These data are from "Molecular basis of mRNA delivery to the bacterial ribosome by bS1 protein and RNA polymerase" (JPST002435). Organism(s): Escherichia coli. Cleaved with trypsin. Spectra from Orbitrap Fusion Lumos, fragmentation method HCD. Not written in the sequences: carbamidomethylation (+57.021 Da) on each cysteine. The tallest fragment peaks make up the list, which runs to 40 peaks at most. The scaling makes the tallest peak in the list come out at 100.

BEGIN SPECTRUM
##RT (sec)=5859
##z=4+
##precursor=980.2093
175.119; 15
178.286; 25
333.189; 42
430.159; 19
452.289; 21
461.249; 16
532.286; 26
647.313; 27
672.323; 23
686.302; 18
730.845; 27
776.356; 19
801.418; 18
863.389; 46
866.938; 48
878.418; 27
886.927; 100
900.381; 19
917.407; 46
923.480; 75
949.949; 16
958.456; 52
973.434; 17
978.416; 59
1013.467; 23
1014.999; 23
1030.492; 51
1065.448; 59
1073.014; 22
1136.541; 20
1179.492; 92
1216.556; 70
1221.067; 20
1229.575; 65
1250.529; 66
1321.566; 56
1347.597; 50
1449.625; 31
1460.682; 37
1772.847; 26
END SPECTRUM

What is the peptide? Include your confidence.
LSNDELNMLGEMIGEQDIE[Methyl]PLLQAANSDSEDAQSAR - 0.90

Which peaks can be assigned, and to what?
m/z 175.119: y1
m/z 333.189: y3
m/z 461.249: y4
m/z 532.286: y5
m/z 647.313: y6
m/z 776.356: y7
m/z 863.389: y8
m/z 978.416: y9
m/z 1065.448: y10
m/z 1179.492: y11
m/z 1250.529: y12
m/z 1321.566: y13
m/z 1449.625: y14
m/z 1772.847: y17
m/z 886.927: y17(2+)
m/z 958.456: y18(2+)
m/z 1014.999: y19(2+)
m/z 1136.541: y21(2+)
m/z 1229.575: y23(2+)
m/z 672.323: b6
m/z 917.407: b8
m/z 1030.492: b9
m/z 1216.556: b11
m/z 1347.597: b12
m/z 1460.682: b13
m/z 878.418: y17-NH3(2+)
m/z 949.949: y18-NH3(2+)
m/z 1221.067: y23-NH3(2+)
m/z 900.381: b8-NH3
m/z 1013.467: b9-NH3
m/z 430.159: GEQD internal
m/z 452.289: PLLQ internal

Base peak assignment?
The ion observed at m/z 886.927 is y17(2+). It represents the last 17 residues (PLLQAANSDSEDAQSAR), charge 2+.

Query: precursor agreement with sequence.
The mass error is +3.5 ppm, as the calculated m/z is 980.2058.